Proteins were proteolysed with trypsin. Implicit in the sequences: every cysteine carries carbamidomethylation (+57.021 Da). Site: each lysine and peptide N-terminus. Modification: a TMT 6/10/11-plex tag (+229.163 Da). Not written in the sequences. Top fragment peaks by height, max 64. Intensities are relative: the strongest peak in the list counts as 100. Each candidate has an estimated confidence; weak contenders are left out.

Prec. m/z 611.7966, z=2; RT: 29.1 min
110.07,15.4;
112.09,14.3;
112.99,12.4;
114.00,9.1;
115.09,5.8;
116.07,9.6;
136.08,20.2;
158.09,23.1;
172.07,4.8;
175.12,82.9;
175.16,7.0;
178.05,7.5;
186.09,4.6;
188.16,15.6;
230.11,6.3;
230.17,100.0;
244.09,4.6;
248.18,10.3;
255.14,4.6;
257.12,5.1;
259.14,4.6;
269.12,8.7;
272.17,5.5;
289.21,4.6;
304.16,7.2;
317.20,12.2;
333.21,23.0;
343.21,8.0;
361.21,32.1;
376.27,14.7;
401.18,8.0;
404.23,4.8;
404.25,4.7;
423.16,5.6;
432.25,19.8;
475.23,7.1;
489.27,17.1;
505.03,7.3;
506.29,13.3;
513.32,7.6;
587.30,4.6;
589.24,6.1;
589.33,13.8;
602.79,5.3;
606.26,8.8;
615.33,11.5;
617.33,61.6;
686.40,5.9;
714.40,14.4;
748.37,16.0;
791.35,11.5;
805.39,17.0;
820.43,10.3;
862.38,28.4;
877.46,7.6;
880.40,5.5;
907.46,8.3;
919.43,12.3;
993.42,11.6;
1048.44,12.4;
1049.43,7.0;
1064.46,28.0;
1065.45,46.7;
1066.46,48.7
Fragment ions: 230.17 is whole tag, 175.12 is y1, 617.33 is b4, 361.21 is b1, 862.38 is y8, 158.09 is y1-NH3, 333.21 is a1, 432.25 is b2, 489.27 is b3, 805.39 is b6, 748.37 is b5, 112.09 is imm R-NH3, 589.33 is a4, 919.43 is b7, 791.35 is y7, 606.26 is y5, 401.18 is y3-NH3, 304.16 is y2, 475.23 is y4, 589.24 is y5-NH3, 602.79 is p-H2O++, 257.12 is int(AGQ), 404.25 is a2
Proposed peptides:
1) MAGQMGNER [99%]
PTMs: only the fixed ones
Formula: C45[13C]4H84N15[15N]O16S2
Calculated mass: 1221.5797 Da
Precursor error: -0.9 ppm
Residues the ladder does not order: none